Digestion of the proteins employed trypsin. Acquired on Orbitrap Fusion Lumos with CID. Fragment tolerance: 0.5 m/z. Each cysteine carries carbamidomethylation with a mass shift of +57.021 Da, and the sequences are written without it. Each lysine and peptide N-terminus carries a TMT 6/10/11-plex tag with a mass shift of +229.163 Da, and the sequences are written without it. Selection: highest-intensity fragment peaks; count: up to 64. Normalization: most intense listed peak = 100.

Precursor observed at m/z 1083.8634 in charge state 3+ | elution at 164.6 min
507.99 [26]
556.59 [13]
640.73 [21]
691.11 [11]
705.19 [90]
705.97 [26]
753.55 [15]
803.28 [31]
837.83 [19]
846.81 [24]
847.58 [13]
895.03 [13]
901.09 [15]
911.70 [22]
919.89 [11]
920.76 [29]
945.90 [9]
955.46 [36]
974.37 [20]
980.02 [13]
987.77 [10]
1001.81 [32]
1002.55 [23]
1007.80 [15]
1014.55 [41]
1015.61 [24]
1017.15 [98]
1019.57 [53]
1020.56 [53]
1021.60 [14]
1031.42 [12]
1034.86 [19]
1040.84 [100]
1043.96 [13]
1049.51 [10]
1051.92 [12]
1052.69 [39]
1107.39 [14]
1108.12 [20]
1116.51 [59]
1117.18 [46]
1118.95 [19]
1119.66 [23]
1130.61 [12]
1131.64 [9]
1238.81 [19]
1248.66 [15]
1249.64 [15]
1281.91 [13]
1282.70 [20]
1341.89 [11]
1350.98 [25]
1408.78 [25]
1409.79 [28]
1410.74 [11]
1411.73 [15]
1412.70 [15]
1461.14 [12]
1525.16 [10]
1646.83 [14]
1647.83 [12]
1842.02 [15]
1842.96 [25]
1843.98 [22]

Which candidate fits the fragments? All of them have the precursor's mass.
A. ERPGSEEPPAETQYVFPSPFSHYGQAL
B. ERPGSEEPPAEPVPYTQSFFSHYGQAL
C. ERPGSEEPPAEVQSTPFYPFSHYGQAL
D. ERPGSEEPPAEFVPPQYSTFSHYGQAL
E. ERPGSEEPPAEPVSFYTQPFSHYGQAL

E fits best. The matched b and y ions number 14 for A, 12 for B, 13 for C, 11 for D and 21 for E.

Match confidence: 99%
Fragment ions:
b7(2+): 507.99
b8(2+): 556.59
b10(2+): 640.73
b11(2+): 705.19
b12(2+): 753.55
b13(2+): 803.28
b14(2+): 846.81
b15(2+): 919.89
b16(2+): 1001.81
y9-NH3: 1002.55
b7: 1014.55
b7+i: 1015.61
y9: 1019.57
b17(2+): 1051.92
b18(2+): 1116.51
y20(2+): 1118.95
y10-NH3: 1130.61
y10-NH3+i: 1131.64
y11: 1248.66
b21(2+): 1281.91
b11: 1408.78
y12: 1411.73
y12+i: 1412.70
y16: 1842.02